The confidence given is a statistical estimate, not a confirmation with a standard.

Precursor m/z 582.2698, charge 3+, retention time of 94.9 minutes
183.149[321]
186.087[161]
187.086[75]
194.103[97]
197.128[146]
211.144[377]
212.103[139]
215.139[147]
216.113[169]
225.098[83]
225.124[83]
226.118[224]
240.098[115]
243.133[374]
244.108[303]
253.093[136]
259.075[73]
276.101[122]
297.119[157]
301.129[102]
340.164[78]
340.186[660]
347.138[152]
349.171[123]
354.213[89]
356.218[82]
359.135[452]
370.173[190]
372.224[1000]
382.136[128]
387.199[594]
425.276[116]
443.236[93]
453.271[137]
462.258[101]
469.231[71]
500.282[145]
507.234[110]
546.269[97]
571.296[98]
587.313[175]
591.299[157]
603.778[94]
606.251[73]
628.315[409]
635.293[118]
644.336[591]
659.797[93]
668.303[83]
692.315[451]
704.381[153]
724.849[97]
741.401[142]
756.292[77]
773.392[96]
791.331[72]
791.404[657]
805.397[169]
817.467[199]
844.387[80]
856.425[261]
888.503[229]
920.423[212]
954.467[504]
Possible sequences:
  GQQ[Ammonia-loss]LEDHYFGSIPDR: likely, 80%
  GQ[Ammonia-loss]QLEDHYFGSIPDR: long shot, 5%
Too few site-determining ions to place the modification firmly.
Protein match: Glutamine synthetase (glnA, Q8KCK4); Location: 234-248; Species: Chlorobaculum tepidum; Neutral mass: 1743.788 Da
What each peak is for the leading candidate: y7 = 791.404, y3 = 387.199, y6 = 644.336, y8 = 954.467, y3-NH3 = 370.173, y5 = 587.313, b2 = 186.087, b3 = 297.119, y4 = 500.282, internal EDH = 382.136, y9²⁺ = 546.269, y12²⁺ = 724.849, y3²⁺ = 194.103, y7-H2O = 773.392, y10²⁺ = 603.778, y11²⁺ = 668.303, y14²⁺ = 844.387, b7 = 791.331

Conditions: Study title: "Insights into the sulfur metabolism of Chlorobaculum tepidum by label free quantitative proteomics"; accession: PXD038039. The biological source of the sample is Chlorobaculum tepidum TLS. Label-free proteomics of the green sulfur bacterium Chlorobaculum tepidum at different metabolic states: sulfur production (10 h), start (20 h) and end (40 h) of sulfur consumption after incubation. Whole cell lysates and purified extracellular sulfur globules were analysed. Experimental condition: material: whole cell lysate; time: 20 hours post incubation. Digested with trypsin. Fragmentation used: HCD.